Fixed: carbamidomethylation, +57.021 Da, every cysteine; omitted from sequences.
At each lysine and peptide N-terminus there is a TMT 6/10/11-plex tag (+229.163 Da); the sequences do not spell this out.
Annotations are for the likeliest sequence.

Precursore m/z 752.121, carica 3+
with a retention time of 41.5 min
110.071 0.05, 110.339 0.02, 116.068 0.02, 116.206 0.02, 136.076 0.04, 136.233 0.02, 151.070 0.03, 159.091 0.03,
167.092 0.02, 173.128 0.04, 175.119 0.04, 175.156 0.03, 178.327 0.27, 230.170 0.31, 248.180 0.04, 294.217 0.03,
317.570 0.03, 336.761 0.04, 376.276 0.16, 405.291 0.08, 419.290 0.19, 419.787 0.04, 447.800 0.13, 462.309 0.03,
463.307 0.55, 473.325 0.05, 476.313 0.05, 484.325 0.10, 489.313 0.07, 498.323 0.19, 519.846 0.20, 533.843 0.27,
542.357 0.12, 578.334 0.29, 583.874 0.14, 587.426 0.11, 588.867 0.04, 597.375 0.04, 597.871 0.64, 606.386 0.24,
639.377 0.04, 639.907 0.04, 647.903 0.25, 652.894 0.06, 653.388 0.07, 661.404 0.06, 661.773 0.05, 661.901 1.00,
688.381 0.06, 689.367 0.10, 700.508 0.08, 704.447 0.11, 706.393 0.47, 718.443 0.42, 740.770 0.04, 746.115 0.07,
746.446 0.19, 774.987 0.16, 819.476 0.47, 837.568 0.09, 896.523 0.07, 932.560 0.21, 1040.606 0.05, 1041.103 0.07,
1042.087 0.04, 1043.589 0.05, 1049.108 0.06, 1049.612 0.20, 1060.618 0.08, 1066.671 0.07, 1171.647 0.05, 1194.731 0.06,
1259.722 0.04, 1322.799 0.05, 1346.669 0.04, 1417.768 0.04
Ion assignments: y(1) +K at 376.276 | y(2) +S at 463.307 | y(3) +D at 578.334 | y(4) +Q at 706.393 | y(5) +L at 819.476 | y(6) +L at 932.560 | y(7) +Q at 1060.618 | y(9) +AQ at 1259.722 | b(1) +K at 587.426 | b(1)++ at 294.217 | b(2) +L at 700.508 | b(3) +H at 837.568 | b(3)++ at 419.290 | b(4)++ +G at 447.800 | b(5)++ +T at 498.323 | b(6) +A at 1066.671 | b(6)++ at 533.843 | b(7) +Q at 1194.731 | b(7)++ at 597.871 | b(8) +Q at 1322.799 | b(8)++ at 661.901 | b(9)++ +L at 718.443 | b(10)++ +L at 774.987 | b(12)++ +QD at 896.523 | y(4)-H2O at 688.381 | y(4)-NH3 at 689.367 | y(7)-NH3 at 1043.589 | y(8)-NH3 at 1171.647 | b(5)-H2O++ at 489.313 | b(7)-H2O++ at 588.867 | b(8)-H2O++ at 652.894 | b(8)-NH3++ at 653.388 | precursor-H2O+++ at 746.115 | precursor-NH3+++ at 746.446 | imm. H at 110.071 | cleaved tag at 230.170
Assignment: KLHGTAQQLLQDSK
P(correct): 0.99
Lower-ranked matches: none close
Modified residues: only the fixed ones; Calculated mass: 2253.3414 Da; Bonds covered: 13 of 13; Residues the ladder does not order: none

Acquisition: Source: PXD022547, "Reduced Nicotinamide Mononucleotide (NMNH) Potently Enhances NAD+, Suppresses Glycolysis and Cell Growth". Sample from Homo sapiens. The sample: material: cultured cells. Digestion was done with trypsin. MS2 spectra: HCD, acquired on Orbitrap Fusion Lumos.